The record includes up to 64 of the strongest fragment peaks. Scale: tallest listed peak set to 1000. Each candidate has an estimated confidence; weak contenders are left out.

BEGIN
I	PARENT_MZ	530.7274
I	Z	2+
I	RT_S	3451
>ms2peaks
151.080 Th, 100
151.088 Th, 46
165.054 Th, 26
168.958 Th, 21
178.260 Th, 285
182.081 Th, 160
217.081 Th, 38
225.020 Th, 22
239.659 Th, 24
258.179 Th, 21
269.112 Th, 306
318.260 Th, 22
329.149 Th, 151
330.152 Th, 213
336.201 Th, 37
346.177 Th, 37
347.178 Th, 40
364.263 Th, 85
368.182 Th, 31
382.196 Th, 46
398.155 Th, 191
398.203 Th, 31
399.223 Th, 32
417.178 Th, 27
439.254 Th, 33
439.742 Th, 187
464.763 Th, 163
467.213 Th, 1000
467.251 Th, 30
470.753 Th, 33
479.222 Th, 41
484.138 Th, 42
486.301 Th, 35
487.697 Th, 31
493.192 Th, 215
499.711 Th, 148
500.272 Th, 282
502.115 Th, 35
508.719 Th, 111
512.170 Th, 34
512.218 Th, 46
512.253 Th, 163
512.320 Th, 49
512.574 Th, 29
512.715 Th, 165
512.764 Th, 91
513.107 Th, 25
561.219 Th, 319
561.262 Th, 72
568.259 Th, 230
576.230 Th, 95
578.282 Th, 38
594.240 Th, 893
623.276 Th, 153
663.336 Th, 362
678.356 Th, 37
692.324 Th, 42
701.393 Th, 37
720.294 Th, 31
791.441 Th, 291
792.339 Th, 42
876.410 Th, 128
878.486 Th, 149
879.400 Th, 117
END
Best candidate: DTFETPTSY (firm)
PTMs: none; Molecular formula: C47H65N9O19; Backbone bonds with an ion: 5 of 8; Protein: Triple functional domain protein (TRIO, O75962); Position in protein: 2857-2865; Organism: Homo sapiens; Measured neutral mass: 1059.440 Da; Order not fixed by the main ion series: D1-T2, F3-E4, P6-T7
Peak assignments:
  182.081 y(1)
  269.112 y(2)
  467.213 y(4)
  568.259 y(5)
  217.081 b(2)
  493.192 b(4)
  594.240 b(5)
  792.339 b(7)
  576.230 b(5)-H2O

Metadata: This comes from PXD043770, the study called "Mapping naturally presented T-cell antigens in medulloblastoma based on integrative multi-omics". Species: Homo sapiens. Sample conditions: material: brain tumor tissue; clinical group: medulloblastoma; extract: HLA class I immunoprecipitation (W6/32). Was there a digestion step? No, the peptides were measured without protease treatment. Spectra were recorded on Orbitrap Fusion Lumos using CID fragmentation.